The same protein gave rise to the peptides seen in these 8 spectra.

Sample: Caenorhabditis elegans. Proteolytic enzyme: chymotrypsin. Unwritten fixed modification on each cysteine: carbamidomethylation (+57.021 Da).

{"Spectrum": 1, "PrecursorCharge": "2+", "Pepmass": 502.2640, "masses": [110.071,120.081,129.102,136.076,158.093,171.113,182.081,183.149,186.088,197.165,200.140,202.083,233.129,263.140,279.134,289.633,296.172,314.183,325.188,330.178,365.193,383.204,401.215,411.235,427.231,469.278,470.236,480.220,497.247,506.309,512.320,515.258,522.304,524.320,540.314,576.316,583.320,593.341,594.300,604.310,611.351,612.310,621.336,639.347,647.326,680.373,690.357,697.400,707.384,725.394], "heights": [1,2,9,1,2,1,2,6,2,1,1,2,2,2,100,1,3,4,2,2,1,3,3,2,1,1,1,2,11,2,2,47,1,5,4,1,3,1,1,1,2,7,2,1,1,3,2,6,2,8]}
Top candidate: NAKSNPIPY, 0.99
Assignments: 136.076 -> immonium Y; 158.093 -> a2; 182.081 -> y1; 186.088 -> b2; 200.140 -> internal AK; 202.083 -> internal SN; 279.134 -> y2; 296.172 -> b3-H2O; 314.183 -> b3; 325.188 -> internal NPI; 330.178 -> internal KSN; 383.204 -> b4-H2O; 401.215 -> b4; 427.231 -> internal KSNP; 497.247 -> b5-H2O; 515.258 -> b5; 594.300 -> b6-H2O; 612.310 -> b6; 697.400 -> a7; 707.384 -> b7-H2O; 725.394 -> b7

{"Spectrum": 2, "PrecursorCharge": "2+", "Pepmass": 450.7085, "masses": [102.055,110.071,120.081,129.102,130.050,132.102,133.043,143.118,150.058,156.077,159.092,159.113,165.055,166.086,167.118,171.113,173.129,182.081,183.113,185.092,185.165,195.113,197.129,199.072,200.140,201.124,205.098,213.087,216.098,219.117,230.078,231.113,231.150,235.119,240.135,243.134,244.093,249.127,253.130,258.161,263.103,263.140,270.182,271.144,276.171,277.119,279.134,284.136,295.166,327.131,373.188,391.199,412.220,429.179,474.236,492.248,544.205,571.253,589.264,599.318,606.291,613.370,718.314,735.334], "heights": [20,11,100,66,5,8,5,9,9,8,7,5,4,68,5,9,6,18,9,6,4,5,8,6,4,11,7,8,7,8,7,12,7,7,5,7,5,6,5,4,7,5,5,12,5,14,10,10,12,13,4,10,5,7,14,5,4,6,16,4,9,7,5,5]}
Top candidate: KFDTNEF, 0.99
Assignments: 102.055 -> immonium E; 120.081 -> immonium F; 166.086 -> y1; 258.161 -> b2-H2O; 276.171 -> b2; 277.119 -> y2-H2O; 373.188 -> b3-H2O; 391.199 -> b3; 474.236 -> b4-H2O; 492.248 -> b4; 589.264 -> b5-NH3; 606.291 -> b5; 718.314 -> b6-NH3; 735.334 -> b6

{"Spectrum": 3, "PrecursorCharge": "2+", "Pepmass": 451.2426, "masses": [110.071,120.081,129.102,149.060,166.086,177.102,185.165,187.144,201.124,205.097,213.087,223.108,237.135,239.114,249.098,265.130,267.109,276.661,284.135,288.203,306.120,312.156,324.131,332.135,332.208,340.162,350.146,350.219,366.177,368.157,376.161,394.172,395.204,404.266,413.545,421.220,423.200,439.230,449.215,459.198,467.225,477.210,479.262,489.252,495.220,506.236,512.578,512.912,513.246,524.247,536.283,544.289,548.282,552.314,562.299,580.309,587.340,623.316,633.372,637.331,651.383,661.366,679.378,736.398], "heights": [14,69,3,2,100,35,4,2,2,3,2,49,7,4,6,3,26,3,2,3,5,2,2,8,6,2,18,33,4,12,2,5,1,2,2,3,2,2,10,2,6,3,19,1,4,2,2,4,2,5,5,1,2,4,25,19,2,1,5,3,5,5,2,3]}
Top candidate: LVHETVGF, 0.99
Assignments: 110.071 -> immonium H; 120.081 -> immonium F; 166.086 -> y1; 185.165 -> a2; 201.124 -> internal TV; 205.097 -> y2-H2O; 223.108 -> y2; 237.135 -> internal VH; 239.114 -> internal HE-CO; 249.098 -> internal HE-H2O; 267.109 -> internal HE; 332.208 -> b3-H2O; 350.146 -> internal HET-H2O; 350.219 -> b3; 366.177 -> internal VHE; 368.157 -> internal HET; 467.225 -> internal VHET; 479.262 -> b4; 552.314 -> a5; 562.299 -> b5-H2O; 580.309 -> b5; 651.383 -> a6; 661.366 -> b6-H2O; 679.378 -> b6; 736.398 -> b7

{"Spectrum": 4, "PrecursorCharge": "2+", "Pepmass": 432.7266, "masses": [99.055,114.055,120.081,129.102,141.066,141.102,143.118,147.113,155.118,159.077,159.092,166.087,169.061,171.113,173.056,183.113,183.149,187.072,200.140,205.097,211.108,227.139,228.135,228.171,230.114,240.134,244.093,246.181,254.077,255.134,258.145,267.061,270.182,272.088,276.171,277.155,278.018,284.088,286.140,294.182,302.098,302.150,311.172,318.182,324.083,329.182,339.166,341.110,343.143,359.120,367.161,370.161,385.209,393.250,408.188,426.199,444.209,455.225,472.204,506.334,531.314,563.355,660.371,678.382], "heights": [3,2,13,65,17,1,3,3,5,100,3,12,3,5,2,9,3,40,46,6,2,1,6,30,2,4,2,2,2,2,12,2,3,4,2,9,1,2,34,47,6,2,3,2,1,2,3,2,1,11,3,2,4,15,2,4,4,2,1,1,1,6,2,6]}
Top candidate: DADGIVKF, 0.99
Assignments: 120.081 -> immonium F; 143.118 -> internal GI-CO; 159.077 -> a2; 166.087 -> y1; 169.061 -> b2-H2O; 171.113 -> internal GI; 173.056 -> internal DG; 187.072 -> b2; 228.171 -> internal VK; 244.093 -> internal ADG; 270.182 -> internal GIV; 276.171 -> y2-H2O; 277.155 -> y2-NH3; 284.088 -> b3-H2O; 286.140 -> internal DGI; 294.182 -> y2; 302.098 -> b3; 341.110 -> b4-H2O; 359.120 -> b4; 385.209 -> internal DGIV; 393.250 -> y3; 444.209 -> a5; 472.204 -> b5; 506.334 -> y4; 563.355 -> y5; 660.371 -> y6-H2O; 678.382 -> y6

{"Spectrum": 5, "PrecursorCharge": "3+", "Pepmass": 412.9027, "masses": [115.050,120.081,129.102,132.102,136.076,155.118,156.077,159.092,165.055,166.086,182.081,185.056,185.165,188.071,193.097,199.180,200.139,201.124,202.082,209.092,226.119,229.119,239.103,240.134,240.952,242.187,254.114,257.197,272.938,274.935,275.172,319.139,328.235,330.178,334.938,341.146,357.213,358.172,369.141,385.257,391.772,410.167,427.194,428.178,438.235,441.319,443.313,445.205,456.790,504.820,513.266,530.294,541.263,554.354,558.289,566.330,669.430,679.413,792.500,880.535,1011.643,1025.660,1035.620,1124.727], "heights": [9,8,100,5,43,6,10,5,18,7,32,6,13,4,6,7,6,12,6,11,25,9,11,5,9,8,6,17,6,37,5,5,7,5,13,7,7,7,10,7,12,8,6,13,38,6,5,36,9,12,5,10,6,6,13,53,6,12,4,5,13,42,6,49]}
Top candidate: SNKDIIKKAGY, 0.99
Assignments: 136.076 -> immonium Y; 182.081 -> y1; 185.056 -> b2-NH3; 202.082 -> b2; 239.103 -> y2; 328.235 -> internal KKA; 330.178 -> b3; 357.213 -> internal KDI; 358.172 -> internal NKD; 385.257 -> internal KKAG; 427.194 -> b4-H2O; 428.178 -> b4-NH3; 438.235 -> y4; 441.319 -> internal IKKA; 445.205 -> b4; 530.294 -> a5; 541.263 -> b5-NH3; 558.289 -> b5; 566.330 -> y5; 679.413 -> y6; 792.500 -> y7; 1035.620 -> y9

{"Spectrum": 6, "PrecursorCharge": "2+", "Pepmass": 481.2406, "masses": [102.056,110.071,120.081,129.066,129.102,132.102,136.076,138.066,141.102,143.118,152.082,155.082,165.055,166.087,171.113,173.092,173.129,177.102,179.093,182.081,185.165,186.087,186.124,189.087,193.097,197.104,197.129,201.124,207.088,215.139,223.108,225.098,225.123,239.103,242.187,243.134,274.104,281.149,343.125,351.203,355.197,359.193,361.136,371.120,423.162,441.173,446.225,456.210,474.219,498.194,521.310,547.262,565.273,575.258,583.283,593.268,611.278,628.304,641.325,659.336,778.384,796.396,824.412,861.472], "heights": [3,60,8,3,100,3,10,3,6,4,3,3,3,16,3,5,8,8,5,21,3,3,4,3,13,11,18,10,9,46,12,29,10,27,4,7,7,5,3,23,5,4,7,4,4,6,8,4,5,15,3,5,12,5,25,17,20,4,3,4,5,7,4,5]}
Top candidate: HSTDGLKGF, 0.99
Assignments: 110.071 -> immonium H; 120.081 -> immonium F; 166.087 -> y1; 197.104 -> a2; 207.088 -> b2-H2O; 223.108 -> y2; 225.098 -> b2; 274.104 -> internal TDG; 351.203 -> y3; 361.136 -> internal STDG; 423.162 -> b4-H2O; 441.173 -> b4; 498.194 -> b5; 521.310 -> y5; 583.283 -> a6; 593.268 -> b6-H2O; 611.278 -> b6; 778.384 -> b8-H2O; 796.396 -> b8; 824.412 -> y8

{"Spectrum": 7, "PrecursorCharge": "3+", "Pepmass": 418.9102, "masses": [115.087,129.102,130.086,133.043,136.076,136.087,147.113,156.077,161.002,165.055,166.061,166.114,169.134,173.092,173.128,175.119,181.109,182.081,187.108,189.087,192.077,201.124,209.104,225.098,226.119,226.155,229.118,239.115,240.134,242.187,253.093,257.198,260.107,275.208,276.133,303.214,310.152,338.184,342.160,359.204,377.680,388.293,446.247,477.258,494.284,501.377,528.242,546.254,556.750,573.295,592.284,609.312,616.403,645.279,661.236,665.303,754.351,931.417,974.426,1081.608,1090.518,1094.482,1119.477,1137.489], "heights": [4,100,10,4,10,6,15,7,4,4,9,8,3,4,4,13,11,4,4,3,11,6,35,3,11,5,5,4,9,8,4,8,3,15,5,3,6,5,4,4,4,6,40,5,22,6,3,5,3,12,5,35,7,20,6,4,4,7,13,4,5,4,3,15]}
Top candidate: AHTSNKDIIKK, 0.99
Assignments: 129.102 -> y1-H2O; 130.086 -> y1-NH3; 147.113 -> y1; 181.109 -> a2; 209.104 -> b2; 257.198 -> y2-H2O; 275.208 -> y2; 310.152 -> b3; 377.680 -> b7^2; 388.293 -> y3; 501.377 -> y4; 616.403 -> y5; 754.351 -> b7

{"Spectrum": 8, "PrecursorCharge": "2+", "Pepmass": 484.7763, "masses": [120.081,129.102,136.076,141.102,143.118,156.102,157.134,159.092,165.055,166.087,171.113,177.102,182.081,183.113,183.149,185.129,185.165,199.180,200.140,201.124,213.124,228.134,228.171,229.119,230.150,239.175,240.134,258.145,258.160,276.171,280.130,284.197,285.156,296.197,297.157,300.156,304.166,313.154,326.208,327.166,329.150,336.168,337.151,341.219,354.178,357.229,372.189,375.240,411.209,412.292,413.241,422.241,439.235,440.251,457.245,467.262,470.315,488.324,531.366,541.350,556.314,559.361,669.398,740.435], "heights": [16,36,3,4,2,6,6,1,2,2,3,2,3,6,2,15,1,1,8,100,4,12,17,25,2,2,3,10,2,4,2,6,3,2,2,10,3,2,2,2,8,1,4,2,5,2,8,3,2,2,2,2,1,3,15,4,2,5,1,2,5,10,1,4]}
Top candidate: DIALVKFY, 0.99
Assignments: 120.081 -> immonium F; 136.076 -> immonium Y; 157.134 -> internal IA-CO; 182.081 -> y1; 185.129 -> internal IA; 201.124 -> a2; 228.171 -> internal VK; 229.119 -> b2; 276.171 -> internal KF; 284.197 -> internal ALV; 300.156 -> b3; 329.150 -> y2; 375.240 -> internal VKF; 412.292 -> internal ALVK; 413.241 -> b4; 439.235 -> y3-H2O; 457.245 -> y3; 488.324 -> internal LVKF; 556.314 -> y4; 669.398 -> y5; 740.435 -> y6

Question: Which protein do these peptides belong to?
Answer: Protein disulfide-isomerase (pdi-3, G5ED07).

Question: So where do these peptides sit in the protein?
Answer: DIALVKFY (38-45), DADGIVKF (115-122), AHTSNKDIIKK (179-189), SNKDIIKKAGY (182-192), KFDTNEF (207-213), LVHETVGF (228-235), NAKSNPIPY (444-452), HSTDGLKGF (468-476).

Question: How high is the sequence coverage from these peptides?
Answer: Out of 488 residues, 63; that is 13%.